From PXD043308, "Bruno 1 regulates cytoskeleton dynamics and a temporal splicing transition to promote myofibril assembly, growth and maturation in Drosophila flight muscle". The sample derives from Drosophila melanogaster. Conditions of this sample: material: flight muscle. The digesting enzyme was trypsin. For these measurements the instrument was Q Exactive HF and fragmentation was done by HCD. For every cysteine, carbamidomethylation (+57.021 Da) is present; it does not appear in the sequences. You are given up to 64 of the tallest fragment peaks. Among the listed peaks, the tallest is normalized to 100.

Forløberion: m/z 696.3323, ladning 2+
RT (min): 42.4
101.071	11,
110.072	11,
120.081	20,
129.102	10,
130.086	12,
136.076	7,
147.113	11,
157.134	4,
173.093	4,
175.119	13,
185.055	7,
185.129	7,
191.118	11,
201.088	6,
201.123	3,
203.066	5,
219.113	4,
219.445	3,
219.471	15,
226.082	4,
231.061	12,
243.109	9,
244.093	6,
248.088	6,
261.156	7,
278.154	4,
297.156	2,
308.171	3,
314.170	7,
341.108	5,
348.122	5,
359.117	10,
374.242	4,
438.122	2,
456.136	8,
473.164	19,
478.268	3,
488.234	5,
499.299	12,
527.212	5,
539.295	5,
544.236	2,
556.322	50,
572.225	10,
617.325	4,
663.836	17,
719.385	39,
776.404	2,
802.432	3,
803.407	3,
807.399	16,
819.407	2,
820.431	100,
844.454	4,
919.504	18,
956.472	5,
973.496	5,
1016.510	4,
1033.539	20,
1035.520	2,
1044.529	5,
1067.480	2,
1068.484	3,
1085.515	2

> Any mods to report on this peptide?
No, none.

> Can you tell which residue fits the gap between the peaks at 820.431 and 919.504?
That is a gap of 99.073, so it matches valine (V) (residue mass 99.068).

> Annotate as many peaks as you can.
175.119: y1 +R
499.299: y4 +PNI
556.322: y5 +G
719.385: y6 +Y
820.431: y7 +T
919.504: y8 +V
1033.539: y9 +N
231.061: b2 +DD
359.117: b3 +Q
473.164: b4 +N
572.225: b5 +V
539.295: y5-17
802.432: y7-18
803.407: y7-17
1016.510: y9-17
341.108: b3-18
456.136: b4-17
203.066: a2
544.236: a5
201.123: internal-VT
243.109: internal-QN
244.093: internal-DQ
101.071: Q immonium
136.076: Y immonium

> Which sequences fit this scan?
DDQNVTYGPNIR (prob. 99%)

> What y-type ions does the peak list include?
y1, y4, y5, y6, y7, y8 and y9.

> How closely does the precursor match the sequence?
The theoretical m/z is 696.3311, which gives an error of +1.7 ppm.